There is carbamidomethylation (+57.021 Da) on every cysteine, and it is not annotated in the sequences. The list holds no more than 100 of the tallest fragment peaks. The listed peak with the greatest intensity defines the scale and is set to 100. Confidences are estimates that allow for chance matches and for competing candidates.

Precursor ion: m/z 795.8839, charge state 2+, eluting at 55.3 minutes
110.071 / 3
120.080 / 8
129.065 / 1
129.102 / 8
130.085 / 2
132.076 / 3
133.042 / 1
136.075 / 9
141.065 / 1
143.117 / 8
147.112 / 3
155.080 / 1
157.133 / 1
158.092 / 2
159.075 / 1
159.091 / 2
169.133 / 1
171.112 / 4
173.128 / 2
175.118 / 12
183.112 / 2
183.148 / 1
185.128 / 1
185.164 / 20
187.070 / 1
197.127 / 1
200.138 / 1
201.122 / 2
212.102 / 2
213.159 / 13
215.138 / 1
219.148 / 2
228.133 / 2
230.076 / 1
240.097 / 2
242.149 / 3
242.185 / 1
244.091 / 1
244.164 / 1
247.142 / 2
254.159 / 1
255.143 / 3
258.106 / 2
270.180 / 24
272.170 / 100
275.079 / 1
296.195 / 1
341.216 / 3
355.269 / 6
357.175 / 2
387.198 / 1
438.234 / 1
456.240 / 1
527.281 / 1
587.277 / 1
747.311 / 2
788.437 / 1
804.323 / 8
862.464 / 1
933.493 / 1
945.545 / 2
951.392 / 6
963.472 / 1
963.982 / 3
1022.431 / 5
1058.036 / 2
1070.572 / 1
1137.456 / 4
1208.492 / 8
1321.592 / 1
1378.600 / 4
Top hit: IVGIADAFGCAEDPR
Confidence: almost certain
Error: +1.5 ppm
Bond coverage: 12 of 14
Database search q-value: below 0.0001
Organism: Phaeodactylum tricornutum
Measured neutral mass: 1589.753 Da
Peaks accounted for: 175.118: y1, 272.170: y2, 387.198: y3, 587.277: y5, 747.311: y6, 804.323: y7, 951.392: y8, 1022.431: y9, 1137.456: y10, 1208.492: y11, 1378.600: y13, 213.159: b2, 270.180: b3, 158.092: y1-NH3, 254.159: y2-H2O, 255.143: y2-NH3, 185.164: a2, 242.185: a3, 143.117: int. GI-CO, 157.133: int. IA-CO, 159.075: int. AD-CO, 171.112: int. GI, 185.128: int. IA, 187.070: int. AD, 242.149: int. GIA, 258.106: int. ADA, 341.216: int. VGIA, 357.175: int. GIAD, 120.080: Imm-F, 133.042: Imm-C(cam)

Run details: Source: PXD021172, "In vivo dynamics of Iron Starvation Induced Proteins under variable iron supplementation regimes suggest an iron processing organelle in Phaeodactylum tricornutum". In terms of species, the sample is from Phaeodactylum tricornutum. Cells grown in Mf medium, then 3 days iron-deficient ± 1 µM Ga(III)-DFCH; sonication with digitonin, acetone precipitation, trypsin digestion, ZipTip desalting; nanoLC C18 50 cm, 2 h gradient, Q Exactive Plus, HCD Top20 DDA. Sample conditions: material: cells. Digest: trypsin. Spectrometer: Q Exactive Plus.